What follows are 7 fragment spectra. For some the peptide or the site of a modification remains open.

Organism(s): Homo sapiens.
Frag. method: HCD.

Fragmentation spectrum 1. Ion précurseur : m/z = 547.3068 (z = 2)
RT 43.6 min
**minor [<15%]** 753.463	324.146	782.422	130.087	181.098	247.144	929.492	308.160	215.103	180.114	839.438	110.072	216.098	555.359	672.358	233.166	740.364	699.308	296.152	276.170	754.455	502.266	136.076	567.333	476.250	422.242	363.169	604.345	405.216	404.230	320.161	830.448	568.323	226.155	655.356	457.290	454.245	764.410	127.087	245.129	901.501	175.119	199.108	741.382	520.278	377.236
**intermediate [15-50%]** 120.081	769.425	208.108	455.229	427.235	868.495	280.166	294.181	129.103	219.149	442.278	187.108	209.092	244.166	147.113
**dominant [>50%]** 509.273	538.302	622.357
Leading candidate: QPVFLSQFK
How sure: almost certain
Mods: none | Matched intensity: 69% | Bond coverage: 7 of 8 | Taxon: Homo sapiens | Neutral mass: 1092.599 Da
Fragment assignments: 147.11 [y1 +K] | 294.18 [y2 +F] | 422.24 [y3 +Q] | 509.27 [y4 +S] | 622.36 [y5 +L] | 769.43 [y6 +F] | 868.50 [y7 +V] | 129.10 [y1-H2O] | 130.09 [y1-NH3] | 276.17 [y2-H2O] | 404.23 [y3-H2O] | 405.22 [y3-NH3] | 604.35 [y5-H2O] | 208.11 [b2-H2O] | 209.09 [b2-NH3] | 308.16 [b3-NH3] | 454.25 [b4-H2O] | 455.23 [b4-NH3] | 567.33 [b5-H2O] | 782.42 [b7-H2O] | 929.49 [b8-H2O] | 538.30 [precursor-H2O++] | 216.10 [int(SQ)] | 219.15 [int(VF-CO)] | 247.14 [int(VF)] | 363.17 [int(SQF)] | 476.25 [int(FLSQ)] | 120.08 [Imm-F]

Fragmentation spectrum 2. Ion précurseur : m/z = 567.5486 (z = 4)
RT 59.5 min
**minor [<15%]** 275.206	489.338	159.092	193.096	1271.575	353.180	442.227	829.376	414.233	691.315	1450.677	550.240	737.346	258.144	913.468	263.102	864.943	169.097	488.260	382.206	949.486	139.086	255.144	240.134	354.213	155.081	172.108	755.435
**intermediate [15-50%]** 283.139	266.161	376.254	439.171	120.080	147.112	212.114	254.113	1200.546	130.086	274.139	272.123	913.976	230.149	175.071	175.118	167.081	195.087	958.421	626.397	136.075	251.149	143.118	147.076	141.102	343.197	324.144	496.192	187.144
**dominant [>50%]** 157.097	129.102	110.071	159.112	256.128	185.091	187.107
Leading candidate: PSSVAPSFRPEDELEHLTKK
How sure: almost certain
Mods: none | Matched intensity: 51% | Bond coverage: 10 of 19 | Taxon: Homo sapiens | Neutral mass: 2266.165 Da
Fragment assignments: 147.11 [y1 +K] | 275.21 [y2 +K] | 376.25 [y3 +T] | 489.34 [y4 +L] | 626.40 [y5 +H] | 755.44 [y6 +E] | 864.94 [y14++] | 913.47 [y15++ +P] | 185.09 [b2 +PS] | 272.12 [b3 +S] | 442.23 [b5 +VA] | 129.10 [y1-H2O] | 130.09 [y1-NH3] | 167.08 [b2-H2O] | 254.11 [b3-H2O] | 353.18 [b4-H2O] | 691.32 [b13-H2O++] | 157.10 [a2] | 414.23 [a5] | 240.13 [int(SVA-H2O)] | 256.13 [int(APS)] | 258.14 [int(SVA)] | 274.14 [int(SSV)] | 488.26 [int(PSFR)] | 110.07 [Imm-H] | 120.08 [Imm-F]

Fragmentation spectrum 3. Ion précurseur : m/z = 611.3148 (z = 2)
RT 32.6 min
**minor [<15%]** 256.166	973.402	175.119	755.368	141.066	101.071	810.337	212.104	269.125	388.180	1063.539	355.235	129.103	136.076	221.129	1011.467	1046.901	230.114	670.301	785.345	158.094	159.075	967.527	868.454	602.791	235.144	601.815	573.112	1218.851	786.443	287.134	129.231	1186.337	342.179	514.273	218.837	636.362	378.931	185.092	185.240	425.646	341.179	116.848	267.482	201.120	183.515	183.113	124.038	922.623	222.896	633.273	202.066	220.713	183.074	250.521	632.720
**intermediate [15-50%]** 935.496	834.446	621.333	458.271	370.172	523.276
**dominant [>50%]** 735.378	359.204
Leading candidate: GTQTVNYVPSR
How sure: almost certain
Mods: none | Matched intensity: 65% | Bond coverage: 8 of 10 | Taxon: Homo sapiens | Neutral mass: 1220.615 Da
Fragment assignments: 175.12 [y1 +R] | 359.20 [y3 +PS] | 458.27 [y4 +V] | 621.33 [y5 +Y] | 735.38 [y6 +N] | 834.45 [y7 +V] | 935.50 [y8 +T] | 1063.54 [y9 +Q] | 159.08 [b2 +GT] | 287.13 [b3 +Q] | 388.18 [b4 +T] | 158.09 [y1-NH3] | 342.18 [y3-NH3] | 523.28 [y9-H2O++] | 141.07 [b2-H2O] | 269.13 [b3-H2O] | 370.17 [b4-H2O] | 602.79 [precursor-NH3++] | 185.09 [int(PS)] | 212.10 [int(TQ-H2O)] | 230.11 [int(TQ)] | 101.07 [Imm-Q] | 136.08 [Imm-Y]

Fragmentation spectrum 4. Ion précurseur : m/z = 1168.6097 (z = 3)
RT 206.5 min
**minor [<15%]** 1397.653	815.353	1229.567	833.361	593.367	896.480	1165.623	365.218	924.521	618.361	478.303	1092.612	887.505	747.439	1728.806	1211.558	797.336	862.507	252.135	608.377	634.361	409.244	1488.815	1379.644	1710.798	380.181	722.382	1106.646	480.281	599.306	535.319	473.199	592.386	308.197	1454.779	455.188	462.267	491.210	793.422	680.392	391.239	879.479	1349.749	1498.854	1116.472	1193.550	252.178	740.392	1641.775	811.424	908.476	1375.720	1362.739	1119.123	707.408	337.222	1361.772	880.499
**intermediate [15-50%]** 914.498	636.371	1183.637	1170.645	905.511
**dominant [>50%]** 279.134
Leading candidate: STSGGTPSSAPADLPAPFSPPLTALPTAPPGLLGTPY
How sure: highly likely
Mods: none | Matched intensity: 61% | Bond coverage: 11 of 36 | Taxon: Homo sapiens | Neutral mass: 3502.807 Da
Fragment assignments: 279.13 [y2 +PY] | 380.18 [y3 +T] | 914.50 [y9] | 1183.64 [y12 +PTA] | 491.21 [b6] | 833.36 [b10] | 1116.47 [b13 +PAD] | 1229.57 [b14 +L] | 1397.65 [b16 +PA] | 1641.78 [b18 +PF] | 1728.81 [b19 +S] | 896.48 [y9-H2O] | 1165.62 [y12-H2O] | 1349.75 [y14-H2O] | 473.20 [b6-H2O] | 815.35 [b10-H2O] | 1211.56 [b14-H2O] | 1379.64 [b16-H2O] | 1710.80 [b19-H2O] | 252.14 [int(PPG)] | 308.20 [int(PPL)] | 365.22 [int(PPGL)] | 409.24 [int(PPLT)] | 478.30 [int(PPGLL)] | 480.28 [int(PPLTA)] | 593.37 [int(PPLTAL)]

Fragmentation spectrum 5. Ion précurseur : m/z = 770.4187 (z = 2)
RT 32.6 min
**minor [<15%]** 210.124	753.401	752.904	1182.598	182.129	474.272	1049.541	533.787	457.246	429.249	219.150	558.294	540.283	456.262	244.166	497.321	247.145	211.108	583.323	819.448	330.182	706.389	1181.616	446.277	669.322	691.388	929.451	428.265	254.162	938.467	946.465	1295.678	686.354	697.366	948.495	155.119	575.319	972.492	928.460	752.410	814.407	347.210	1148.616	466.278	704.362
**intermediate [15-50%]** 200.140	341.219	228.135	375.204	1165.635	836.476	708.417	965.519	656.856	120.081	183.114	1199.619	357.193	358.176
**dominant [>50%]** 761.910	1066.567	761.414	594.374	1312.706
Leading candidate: QVFVTEQNPRPPK
How sure: almost certain
Mods: none | Matched intensity: 90% | Bond coverage: 12 of 12 | Taxon: Homo sapiens | Neutral mass: 1538.823 Da
Fragment assignments: 244.17 [y2 +PK] | 341.22 [y3 +P] | 497.32 [y4 +R] | 594.37 [y5 +P] | 708.42 [y6 +N] | 836.48 [y7 +Q] | 965.52 [y8 +E] | 1066.57 [y9 +T] | 533.79 [y9++] | 1165.64 [y10 +V] | 583.32 [y10++] | 1312.71 [y11 +F] | 656.86 [y11++] | 706.39 [y12++ +V] | 228.14 [b2 +QV] | 375.20 [b3 +F] | 474.27 [b4 +V] | 575.32 [b5 +T] | 704.36 [b6 +E] | 946.47 [b8 +QN] | 1199.62 [b10 +PR] | 697.37 [b12++ +PP] | 691.39 [y6-NH3] | 819.45 [y7-NH3] | 948.50 [y8-NH3] | 1049.54 [y9-NH3] | 1148.62 [y10-NH3] | 1295.68 [y11-NH3] | 210.12 [b2-H2O] | 211.11 [b2-NH3] | 357.19 [b3-H2O] | 358.18 [b3-NH3] | 456.26 [b4-H2O] | 457.25 [b4-NH3] | 558.29 [b5-NH3] | 686.35 [b6-H2O] | 814.41 [b7-H2O] | 928.46 [b8-H2O] | 1181.62 [b10-H2O] | 1182.60 [b10-NH3] | 200.14 [a2] | 347.21 [a3] | 446.28 [a4] | 761.41 [precursor-H2O++] | 761.91 [precursor-NH3++] | 219.15 [int(VF-CO)] | 247.15 [int(VF)] | 254.16 [int(PR)] | 120.08 [Imm-F]

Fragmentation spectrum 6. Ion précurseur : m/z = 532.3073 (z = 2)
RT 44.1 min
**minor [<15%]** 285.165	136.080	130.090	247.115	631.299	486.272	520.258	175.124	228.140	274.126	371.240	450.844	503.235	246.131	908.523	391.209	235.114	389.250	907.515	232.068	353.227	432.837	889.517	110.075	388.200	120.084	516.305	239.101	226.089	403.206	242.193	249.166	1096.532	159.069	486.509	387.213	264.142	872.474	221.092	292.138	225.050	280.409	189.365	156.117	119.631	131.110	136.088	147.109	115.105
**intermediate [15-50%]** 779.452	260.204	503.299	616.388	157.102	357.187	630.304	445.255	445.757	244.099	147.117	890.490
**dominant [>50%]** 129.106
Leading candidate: [+43.0058]-LKYLNEIK
How sure: about even
Neutral mass: 1062.600 Da
Fragment assignments: 907.52 [y7] | 889.52 [y7-H2O] | 890.49 [y7-NH3] | 445.26 [y7-H2O++] | 445.76 [y7-NH3++] | 908.52 [y7 M+1]

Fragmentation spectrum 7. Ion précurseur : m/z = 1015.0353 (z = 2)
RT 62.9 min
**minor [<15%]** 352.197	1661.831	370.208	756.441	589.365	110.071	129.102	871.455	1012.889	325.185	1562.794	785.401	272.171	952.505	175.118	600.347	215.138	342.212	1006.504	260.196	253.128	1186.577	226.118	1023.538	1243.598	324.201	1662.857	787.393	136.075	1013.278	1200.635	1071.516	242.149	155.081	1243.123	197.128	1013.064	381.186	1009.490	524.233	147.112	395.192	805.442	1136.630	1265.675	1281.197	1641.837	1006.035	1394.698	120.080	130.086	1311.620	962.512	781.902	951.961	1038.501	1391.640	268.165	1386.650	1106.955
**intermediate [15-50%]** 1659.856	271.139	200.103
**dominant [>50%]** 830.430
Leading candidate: QAAVPPAEELAFTDSLITR
How sure: almost certain
Mods: none | Matched intensity: 66% | Bond coverage: 12 of 18 | Taxon: Homo sapiens | Neutral mass: 2028.056 Da
Fragment assignments: 175.12 [y1 +R] | 589.37 [y5] | 805.44 [y7 +TD] | 952.51 [y8 +F] | 1023.54 [y9 +A] | 1136.63 [y10 +L] | 1265.68 [y11 +E] | 1394.70 [y12 +E] | 1562.79 [y14 +PA] | 781.90 [y14++] | 1659.86 [y15 +P] | 830.43 [y15++] | 200.10 [b2 +QA] | 271.14 [b3 +A] | 370.21 [b4 +V] | 1006.50 [b10] | 1641.84 [y15-H2O] | 871.46 [y16-NH3++] | 253.13 [b3-H2O] | 352.20 [b4-H2O] | 342.21 [a4] | 1006.04 [precursor-H2O++] | 197.13 [int(VP)] | 215.14 [int(IT)] | 242.15 [int(AAV)] | 268.17 [int(AVP)] | 395.19 [int(PPAE)] | 524.23 [int(PPAEE)] | 120.08 [Imm-F]